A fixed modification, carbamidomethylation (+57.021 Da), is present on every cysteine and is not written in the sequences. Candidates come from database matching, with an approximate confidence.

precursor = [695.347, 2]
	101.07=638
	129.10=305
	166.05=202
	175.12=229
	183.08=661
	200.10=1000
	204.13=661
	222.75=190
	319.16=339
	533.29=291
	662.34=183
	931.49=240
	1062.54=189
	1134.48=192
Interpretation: AQQGETLETLDGK
Assignment confidence: 0.99
PTMs: none; Calculated monoisotopic mass: 1388.6783 Da; Explained intensity: 80%; Bonds covered: 6 of 12; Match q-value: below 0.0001; Precursor neutral mass: 1388.679 Da; Order not fixed by the main ion series: A1-Q2, G4-L7, T9-L10, G12-K13
Peak annotations: b2 200.10; b2-NH3 183.08; y2 204.13; immonium Q 101.07; y3 319.16; y1-H2O 129.10; y5 533.29; y10 1062.54; y6 662.34

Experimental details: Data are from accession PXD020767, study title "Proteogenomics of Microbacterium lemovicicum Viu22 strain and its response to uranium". Sample species: Microbacterium sp. LEw-1055. Recorded for this sample: strain: Viu22. Digestion enzyme: trypsin. Data acquired on Q Exactive HF.